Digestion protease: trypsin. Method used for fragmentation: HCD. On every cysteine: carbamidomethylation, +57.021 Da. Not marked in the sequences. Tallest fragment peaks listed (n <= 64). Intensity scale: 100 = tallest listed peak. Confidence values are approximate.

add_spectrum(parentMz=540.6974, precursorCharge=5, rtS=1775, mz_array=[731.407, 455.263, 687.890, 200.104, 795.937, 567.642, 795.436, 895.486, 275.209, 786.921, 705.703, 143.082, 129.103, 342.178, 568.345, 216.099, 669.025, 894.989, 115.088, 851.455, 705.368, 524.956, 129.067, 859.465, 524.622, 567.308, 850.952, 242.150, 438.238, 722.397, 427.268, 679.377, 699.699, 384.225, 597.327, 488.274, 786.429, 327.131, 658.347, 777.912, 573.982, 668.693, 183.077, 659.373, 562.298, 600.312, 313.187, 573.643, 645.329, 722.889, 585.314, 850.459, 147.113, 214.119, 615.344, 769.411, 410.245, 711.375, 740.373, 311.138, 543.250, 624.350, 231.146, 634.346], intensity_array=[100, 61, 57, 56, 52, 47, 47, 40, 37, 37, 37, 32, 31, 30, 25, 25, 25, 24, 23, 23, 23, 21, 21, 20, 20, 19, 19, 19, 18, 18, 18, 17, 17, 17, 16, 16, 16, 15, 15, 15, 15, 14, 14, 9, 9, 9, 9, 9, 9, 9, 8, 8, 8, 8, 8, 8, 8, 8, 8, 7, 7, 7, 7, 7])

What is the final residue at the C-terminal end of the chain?
K = lysine.

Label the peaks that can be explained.
115.088: a2
129.067: int(GA)
129.103: y1-H2O
143.082: b2
147.113: y1
200.104: int(AQ)
214.119: b3
216.099: int(QS)
242.150: int(QL)
275.209: y2
313.187: int(AQL)
342.178: b4
384.225: int(AAQL)
427.268: a5
438.238: b5-NH3
455.263: b5
568.345: b6
615.344: y5-H2O
668.693: y18^3
669.025: y18^3 isotope
679.377: b7-NH3
687.890: y12^2
711.375: y19^3
722.397: y13-H2O^2
722.889: y13-NH3^2
731.407: y13^2
786.429: y14-H2O^2
786.921: y14-NH3^2
795.436: y14^2
795.937: y14^2 isotope
850.459: y15-H2O^2
850.952: y15-NH3^2
851.455: y15-NH3^2 isotope
859.465: y15^2
894.989: y16^2
895.486: y16^2 isotope

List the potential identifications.
AAAQLLQSQAQQSGAQQTKKDKDKK
Match confidence: 99%

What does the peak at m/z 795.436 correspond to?
m/z 795.436 corresponds to y14^2, i.e. the last 14 residues (QSGAQQTKKDKDKK), charge 2+.

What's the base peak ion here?
Ion: y13^2. m/z: 731.407. Corresponds to the last 13 residues (SGAQQTKKDKDKK), charge 2+.